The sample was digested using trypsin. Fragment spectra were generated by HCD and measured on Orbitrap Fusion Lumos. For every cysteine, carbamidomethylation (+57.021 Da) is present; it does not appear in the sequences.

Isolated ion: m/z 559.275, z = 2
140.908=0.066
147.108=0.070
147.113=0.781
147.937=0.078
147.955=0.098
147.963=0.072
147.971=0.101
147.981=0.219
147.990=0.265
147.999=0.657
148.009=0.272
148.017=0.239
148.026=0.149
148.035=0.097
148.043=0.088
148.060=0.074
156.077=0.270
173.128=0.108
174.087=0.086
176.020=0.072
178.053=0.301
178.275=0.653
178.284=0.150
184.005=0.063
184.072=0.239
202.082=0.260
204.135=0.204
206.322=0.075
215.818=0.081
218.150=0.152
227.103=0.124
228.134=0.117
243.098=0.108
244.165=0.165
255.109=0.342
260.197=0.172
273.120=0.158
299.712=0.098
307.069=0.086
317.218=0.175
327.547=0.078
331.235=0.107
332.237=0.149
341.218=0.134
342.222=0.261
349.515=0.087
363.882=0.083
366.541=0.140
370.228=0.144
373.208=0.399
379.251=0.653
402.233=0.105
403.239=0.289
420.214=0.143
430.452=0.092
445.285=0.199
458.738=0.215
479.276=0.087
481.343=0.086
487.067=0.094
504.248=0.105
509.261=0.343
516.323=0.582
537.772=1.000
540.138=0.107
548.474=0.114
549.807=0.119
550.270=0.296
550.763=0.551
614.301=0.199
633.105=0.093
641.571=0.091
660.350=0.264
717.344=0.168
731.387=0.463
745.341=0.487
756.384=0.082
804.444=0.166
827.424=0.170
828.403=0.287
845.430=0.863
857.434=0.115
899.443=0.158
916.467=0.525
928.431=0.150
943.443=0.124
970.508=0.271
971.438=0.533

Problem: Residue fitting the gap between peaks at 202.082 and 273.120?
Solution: Gap: 71.038 | Match: alanine (A) | Residue mass: 71.037

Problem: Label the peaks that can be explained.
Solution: 147.113 y1 +K | 373.208 y3 +PE | 504.248 y4 +M | 660.350 y5 +R | 731.387 y6 +A | 845.430 y7 +N | 916.467 y8 +A | 458.738 y8++ | 509.261 y9++ +T | 202.082 b2 +[+43.0058]-GT | 273.120 b3 +A | 614.301 b6 +NAR | 745.341 b7 +M | 971.438 b9 +PE | 827.424 y7-H2O | 828.403 y7-NH3 | 899.443 y8-NH3 | 184.072 b2-H2O | 255.109 b3-H2O | 174.087 a2 | 717.344 a7 | 943.443 a9 | 550.270 p-H2O++ | 550.763 p-NH3++

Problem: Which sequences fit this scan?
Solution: {"[+43.0058]-GTANARMPEK": 0.85, "another sequence or form": 0.15}